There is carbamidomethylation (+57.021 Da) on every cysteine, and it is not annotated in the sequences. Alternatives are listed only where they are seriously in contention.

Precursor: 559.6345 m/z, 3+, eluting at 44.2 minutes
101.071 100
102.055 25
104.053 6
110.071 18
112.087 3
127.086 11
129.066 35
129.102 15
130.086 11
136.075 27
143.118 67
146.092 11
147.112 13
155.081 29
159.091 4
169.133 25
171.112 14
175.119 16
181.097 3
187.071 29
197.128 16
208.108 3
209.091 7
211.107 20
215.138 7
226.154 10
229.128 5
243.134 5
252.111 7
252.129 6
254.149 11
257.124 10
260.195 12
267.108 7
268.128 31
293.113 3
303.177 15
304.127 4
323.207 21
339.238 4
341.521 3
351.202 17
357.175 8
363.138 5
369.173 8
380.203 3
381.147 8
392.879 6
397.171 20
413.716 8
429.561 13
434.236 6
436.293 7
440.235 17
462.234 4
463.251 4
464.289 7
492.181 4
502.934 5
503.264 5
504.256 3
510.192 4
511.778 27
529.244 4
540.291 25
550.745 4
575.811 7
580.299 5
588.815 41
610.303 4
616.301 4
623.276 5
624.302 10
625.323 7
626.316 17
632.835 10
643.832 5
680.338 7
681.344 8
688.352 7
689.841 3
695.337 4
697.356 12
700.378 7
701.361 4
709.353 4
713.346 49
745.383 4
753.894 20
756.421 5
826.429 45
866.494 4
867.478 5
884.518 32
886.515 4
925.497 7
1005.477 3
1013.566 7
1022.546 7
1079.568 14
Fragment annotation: {"E immonium": 102.055, "H immonium": 110.071, "R-17 immonium": 112.087, "y1-18": 129.102, "y1-17": 130.086, "a2": 143.118, "y1": 147.112, "b2": 171.112, "y2": 260.195, "y12^3": 502.934, "y12^3+i": 503.264, "y9^2": 575.811, "y10^2": 632.835, "y11-18^2": 688.352, "y11^2": 697.356, "b12^2": 709.353, "y12-17^2": 745.383, "y12^2": 753.894, "y7": 884.518, "y8": 1013.566}
Best match: GIIENHEPLREELK, 0.99
Modified residues: none
Molecular formula: C73H121N21O24
Calculated monoisotopic mass: 1675.8893 Da
Precursor mass error: -4.6 ppm
Backbone bonds with an ion: 8 of 13
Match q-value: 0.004
Precursor neutral mass: 1675.882 Da
Cleavage: one end was not made by the enzyme
Order taken from the database: G1-I2, P8-E12

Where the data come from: The peptides come from proteins digested with trypsin. Peptides were fragmented with HCD and the spectra were recorded on Q Exactive HF.